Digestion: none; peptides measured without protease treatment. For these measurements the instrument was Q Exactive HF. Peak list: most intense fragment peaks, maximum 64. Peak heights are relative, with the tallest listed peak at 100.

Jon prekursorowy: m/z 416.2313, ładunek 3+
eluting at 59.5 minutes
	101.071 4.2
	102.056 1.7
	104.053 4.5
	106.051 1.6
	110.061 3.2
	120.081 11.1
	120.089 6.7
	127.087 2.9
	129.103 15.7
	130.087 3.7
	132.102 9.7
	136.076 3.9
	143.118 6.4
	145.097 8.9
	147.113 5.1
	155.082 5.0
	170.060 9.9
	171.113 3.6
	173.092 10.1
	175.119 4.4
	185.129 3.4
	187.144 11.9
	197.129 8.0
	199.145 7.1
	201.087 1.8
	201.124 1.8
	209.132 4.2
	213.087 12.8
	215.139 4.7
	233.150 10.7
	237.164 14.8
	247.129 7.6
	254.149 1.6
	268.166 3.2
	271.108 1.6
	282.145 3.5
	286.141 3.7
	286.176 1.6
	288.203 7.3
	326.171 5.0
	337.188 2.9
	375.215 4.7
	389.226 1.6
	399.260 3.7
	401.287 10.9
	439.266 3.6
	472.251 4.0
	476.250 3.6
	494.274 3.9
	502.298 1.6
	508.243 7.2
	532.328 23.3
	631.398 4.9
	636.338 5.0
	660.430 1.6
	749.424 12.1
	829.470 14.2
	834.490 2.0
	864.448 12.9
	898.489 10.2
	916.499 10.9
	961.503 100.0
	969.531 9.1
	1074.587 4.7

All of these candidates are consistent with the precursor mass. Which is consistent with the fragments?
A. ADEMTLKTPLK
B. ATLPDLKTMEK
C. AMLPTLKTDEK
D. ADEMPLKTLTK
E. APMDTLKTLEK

B, that is, ATLPDLKTMEK.

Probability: 0.90
Labelled peaks:
102.06  imm(E)
104.05  imm(M)
129.10  y1-H2O
130.09  y1-NH3
145.10  a2
147.11  y1
155.08  b2-H2O
173.09  b2
268.17  b3-H2O
286.18  b3
326.17  int LPD
375.22  y6++
472.25  y8-H2O++
508.24  y4
636.34  y5
749.42  y6
864.45  y7
961.50  y8
1074.59  y9